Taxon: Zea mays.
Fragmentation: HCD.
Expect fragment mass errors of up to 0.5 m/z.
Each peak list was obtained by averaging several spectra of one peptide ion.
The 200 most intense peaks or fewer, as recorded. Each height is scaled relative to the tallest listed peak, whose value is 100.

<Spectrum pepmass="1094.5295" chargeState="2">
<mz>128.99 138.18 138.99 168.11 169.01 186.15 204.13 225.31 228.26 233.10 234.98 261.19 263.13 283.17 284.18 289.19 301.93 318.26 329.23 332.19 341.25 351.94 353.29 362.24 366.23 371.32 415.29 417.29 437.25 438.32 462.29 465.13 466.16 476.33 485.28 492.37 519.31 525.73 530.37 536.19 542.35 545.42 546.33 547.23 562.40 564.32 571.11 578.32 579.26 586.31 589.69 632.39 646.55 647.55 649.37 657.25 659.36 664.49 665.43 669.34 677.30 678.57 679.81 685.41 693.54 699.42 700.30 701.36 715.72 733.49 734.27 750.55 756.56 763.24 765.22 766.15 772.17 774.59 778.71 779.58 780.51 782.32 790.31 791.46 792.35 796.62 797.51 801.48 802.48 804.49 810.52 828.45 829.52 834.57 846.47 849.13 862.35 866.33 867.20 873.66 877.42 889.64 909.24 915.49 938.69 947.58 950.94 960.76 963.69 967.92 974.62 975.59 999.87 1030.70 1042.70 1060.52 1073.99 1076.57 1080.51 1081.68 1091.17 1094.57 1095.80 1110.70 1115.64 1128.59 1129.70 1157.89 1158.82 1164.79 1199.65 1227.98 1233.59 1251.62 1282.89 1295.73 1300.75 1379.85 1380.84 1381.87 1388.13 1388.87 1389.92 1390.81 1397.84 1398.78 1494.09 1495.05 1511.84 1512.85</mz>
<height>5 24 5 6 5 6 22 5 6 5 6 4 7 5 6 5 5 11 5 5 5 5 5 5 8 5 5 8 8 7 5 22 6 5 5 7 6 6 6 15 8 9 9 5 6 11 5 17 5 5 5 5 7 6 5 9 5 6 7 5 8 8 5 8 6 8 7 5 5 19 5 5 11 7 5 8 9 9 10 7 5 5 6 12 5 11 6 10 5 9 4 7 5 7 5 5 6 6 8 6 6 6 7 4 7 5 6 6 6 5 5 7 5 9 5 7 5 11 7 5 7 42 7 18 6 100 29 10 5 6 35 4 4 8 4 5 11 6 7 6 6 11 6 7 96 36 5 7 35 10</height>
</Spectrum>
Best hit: VSDDFINPTAPANISTSSHSK (99%)
Modifications: none
Matched intensity: 37%
Bond coverage: 12 of 20
Ion assignments: 1128.59 y11, 1397.84 y14, 1398.78 y14 M+1, 1199.65 y12, 1511.84 y15, 1129.70 y11 M+1, 733.49 y7, 1110.70 y11-18, 791.46 b7, 1300.75 y13, 564.32 b5, 756.56 y15^2, 1512.85 y15 M+1, 546.33 b5-18, 545.42 y5, 699.42 y14^2, 417.29 b4, 1060.52 b10, 646.55 y6, 284.18 b3-18, 1379.85 y14-18, 371.32 y3, 659.36 b6-18, 846.47 y8, 353.29 y3-18, 649.37 a6, 792.35 b7 M+1